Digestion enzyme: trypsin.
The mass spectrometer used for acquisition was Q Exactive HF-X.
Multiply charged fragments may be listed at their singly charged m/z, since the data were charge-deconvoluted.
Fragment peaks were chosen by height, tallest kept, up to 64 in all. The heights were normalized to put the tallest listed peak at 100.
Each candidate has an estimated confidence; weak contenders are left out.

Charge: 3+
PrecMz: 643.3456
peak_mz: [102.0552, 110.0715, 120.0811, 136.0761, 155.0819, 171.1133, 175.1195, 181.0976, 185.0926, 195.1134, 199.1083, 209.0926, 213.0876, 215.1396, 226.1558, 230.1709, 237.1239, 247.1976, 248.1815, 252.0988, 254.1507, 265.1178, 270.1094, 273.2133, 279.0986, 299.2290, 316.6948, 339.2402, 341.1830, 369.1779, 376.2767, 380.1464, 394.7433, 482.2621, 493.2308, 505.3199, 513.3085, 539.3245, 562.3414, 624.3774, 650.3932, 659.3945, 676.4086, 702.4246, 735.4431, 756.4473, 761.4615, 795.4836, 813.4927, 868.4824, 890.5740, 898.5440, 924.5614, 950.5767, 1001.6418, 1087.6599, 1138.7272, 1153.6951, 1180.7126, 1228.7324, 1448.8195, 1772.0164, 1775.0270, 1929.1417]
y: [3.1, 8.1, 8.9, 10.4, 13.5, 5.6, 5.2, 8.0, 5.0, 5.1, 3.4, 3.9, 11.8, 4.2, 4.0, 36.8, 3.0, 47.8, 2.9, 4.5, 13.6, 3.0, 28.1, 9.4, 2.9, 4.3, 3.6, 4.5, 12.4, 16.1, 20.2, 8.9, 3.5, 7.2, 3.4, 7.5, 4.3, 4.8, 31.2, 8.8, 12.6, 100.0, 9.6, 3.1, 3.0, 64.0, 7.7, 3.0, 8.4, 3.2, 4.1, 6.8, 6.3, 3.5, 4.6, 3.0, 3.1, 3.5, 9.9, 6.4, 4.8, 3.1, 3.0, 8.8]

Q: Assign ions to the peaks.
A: y4 = 659.3945 | y5 = 756.4473 | whole tag = 230.1709 | y3 = 562.3414 | b3 = 270.1094 | y1 = 376.2767 | b4 = 369.1779 | internal-PGV = 254.1507 | internal-PG = 155.0819 | a4 = 341.1830 | b2 = 213.0876 | imm(Y) = 136.0761 | internal-TYD = 380.1464 | internal-PT-H2O = 181.0976 | y2 = 505.3199 | b5 = 482.2621 | internal-PT-CO = 171.1133 | internal-PP = 195.1134 | a2 = 185.0926 | b3-H2O = 252.0988 | internal-IT = 215.1396 | internal-ITYD = 493.2308 | internal-PT = 199.1083 | imm(E) = 102.0552 | internal-TY-CO = 237.1239 | internal-TY = 265.1178 | internal-YD = 279.0986

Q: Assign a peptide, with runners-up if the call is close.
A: DPGVITYDLPTPPGEK[TMT6plex] (near certain)

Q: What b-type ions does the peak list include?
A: b2, b3, b4 and b5.

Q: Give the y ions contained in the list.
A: y1, y2, y3, y4 and y5.

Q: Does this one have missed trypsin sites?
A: No site was missed.